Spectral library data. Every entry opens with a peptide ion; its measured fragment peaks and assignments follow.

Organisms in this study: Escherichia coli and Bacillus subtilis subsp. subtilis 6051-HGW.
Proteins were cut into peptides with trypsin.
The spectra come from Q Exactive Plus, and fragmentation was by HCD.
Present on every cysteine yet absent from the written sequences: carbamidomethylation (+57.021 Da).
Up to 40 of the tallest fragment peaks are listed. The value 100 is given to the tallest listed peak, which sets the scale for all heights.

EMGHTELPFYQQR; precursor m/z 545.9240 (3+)
#1 129.10: 17
#2 131.08: 78
#3 136.08: 52 (Y immonium)
#4 157.13: 23
#5 159.08: 38
#6 175.12: 31 (y1)
#7 185.13: 29
#8 187.14: 16
#9 199.18: 23
#10 200.14: 46
#11 217.13: 18 (PF-CO internal)
#12 228.13: 43
#13 245.13: 8 (PF internal)
#14 273.12: 39
#15 299.17: 21
#16 303.18: 9 (y2)
#17 303.21: 20
#18 358.21: 16
#19 419.71: 41 (y6++)
#20 431.24: 38 (y3)
#21 437.16: 9 (b4-H2O)
#22 476.73: 20
#23 489.27: 43
#24 533.27: 23
#25 589.81: 25
#26 594.30: 100 (y4)
#27 604.31: 19
#28 625.33: 29
#29 649.24: 17
#30 667.25: 39 (b6-H2O)
#31 675.34: 44
#32 685.26: 18 (b6)
#33 741.37: 56 (y5)
#34 780.33: 34 (b7-H2O)
#35 798.34: 30 (b7)
#36 838.41: 85 (y6)
#37 935.42: 9
#38 952.45: 66
#39 1065.53: 31
#40 1249.65: 9
Estimated confidence: 99%

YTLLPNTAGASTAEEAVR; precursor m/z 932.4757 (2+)
#1 136.08: 6 (Y immonium)
#2 152.62: 1
#3 152.63: 6
#4 152.74: 2
#5 175.12: 3 (y1)
#6 199.18: 2
#7 212.10: 6 (PN internal)
#8 215.14: 3 (TL internal)
#9 237.12: 2 (a2)
#10 247.11: 24 (b2-H2O)
#11 265.12: 9 (b2)
#12 295.14: 2 (PNT-H2O internal)
#13 313.15: 7 (PNT internal)
#14 315.17: 2
#15 328.22: 5 (TLL internal)
#16 333.18: 1
#17 345.23: 3 (y3)
#18 360.19: 64 (b3-H2O)
#19 360.24: 1
#20 366.18: 2
#21 378.20: 19 (b3)
#22 384.19: 2 (PNTA internal)
#23 463.29: 9 (a4)
#24 491.29: 5 (b4)
#25 603.31: 2 (y5)
#26 678.33: 7 (y14-H2O++)
#27 687.34: 23 (y14++)
#28 743.88: 4 (y15++)
#29 775.40: 2 (y7)
#30 862.43: 8 (y8)
#31 990.48: 24 (y10)
#32 1061.52: 12 (y11)
#33 1162.57: 8 (y12)
#34 1276.62: 5 (y13)
#35 1355.65: 3 (y14-H2O)
#36 1356.65: 4 (y14-NH3)
#37 1357.62: 2
#38 1373.67: 100 (y14)
#39 1374.39: 1
#40 1486.75: 2 (y15)
Estimated confidence: 99%

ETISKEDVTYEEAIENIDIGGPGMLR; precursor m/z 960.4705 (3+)
#1 244.09: 4 (EN internal)
#2 259.09: 7 (EE internal)
#3 265.12: 5 (TY internal)
#4 288.20: 6 (y2)
#5 293.11: 7 (YE internal)
#6 326.17: 5 (b3-H2O)
#7 357.18: 6 (IEN internal)
#8 513.35: 5
#9 523.21: 5
#10 573.32: 20 (y5)
#11 585.28: 5
#12 630.34: 40 (y6)
#13 648.30: 5 (b11++)
#14 653.30: 4
#15 670.34: 7 (b6-H2O)
#16 687.36: 100 (y7)
#17 699.31: 5
#18 712.83: 8 (b12++)
#19 748.34: 9 (b13++)
#20 800.44: 38 (y8)
#21 801.46: 5
#22 834.89: 5
#23 884.44: 8 (b8-H2O)
#24 902.45: 8 (b8)
#25 915.47: 97 (y9)
#26 967.48: 4
#27 1003.49: 8 (b9)
#28 1028.56: 17 (y10)
#29 1142.59: 44 (y11)
#30 1166.56: 9 (b10)
#31 1254.63: 6 (y12-NH3)
#32 1266.60: 5
#33 1271.64: 46 (y12)
#34 1295.60: 8 (b11)
#35 1384.71: 9 (y13)
#36 1424.65: 6 (b12)
#37 1455.73: 6
#38 1495.68: 17 (b13)
#39 1608.71: 5
#40 1821.66: 5
Estimated confidence: 99%